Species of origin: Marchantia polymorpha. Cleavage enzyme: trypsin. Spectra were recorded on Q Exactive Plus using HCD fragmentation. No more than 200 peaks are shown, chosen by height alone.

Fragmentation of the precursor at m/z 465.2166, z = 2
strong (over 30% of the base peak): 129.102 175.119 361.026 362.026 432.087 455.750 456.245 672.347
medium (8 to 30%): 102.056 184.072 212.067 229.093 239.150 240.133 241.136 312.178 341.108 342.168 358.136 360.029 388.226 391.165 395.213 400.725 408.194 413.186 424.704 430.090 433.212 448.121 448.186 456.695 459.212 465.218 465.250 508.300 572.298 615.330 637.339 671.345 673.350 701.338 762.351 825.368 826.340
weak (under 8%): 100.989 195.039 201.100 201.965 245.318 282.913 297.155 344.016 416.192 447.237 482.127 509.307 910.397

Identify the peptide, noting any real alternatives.
NNELM[Oxidation]HR
Probability correct: 99%
Alternative assignments: none close

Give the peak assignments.
| m/z | ion |
|---|---|
| 102.056 | immonium E |
| 175.119 | y1 |
| 201.100 | a2 |
| 212.067 | b2-NH3 |
| 229.093 | b2 |
| 312.178 | y2 |
| 341.108 | b3-NH3 |
| 342.168 | y5-H2O++ |
| 358.136 | b3 |
| 395.213 | y3-CH4SO |
| 408.194 | y6++ |
| 459.212 | y3 |
| 465.218 | prec++ |
| 508.300 | y4-CH4SO |
| 509.307 | y4-CH4SO iso1 |
| 572.298 | y4 |
| 637.339 | y5-CH4SO |
| 701.338 | y5 |

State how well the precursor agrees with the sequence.
+0.2 ppm, based on a calculated m/z of 465.2165.

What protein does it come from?
Tyrosinase copper-binding domain-containing protein (AXG93_2675s1460, A0A176VQY9), residues 307 to 313; it is shared, with other genes numbering 3.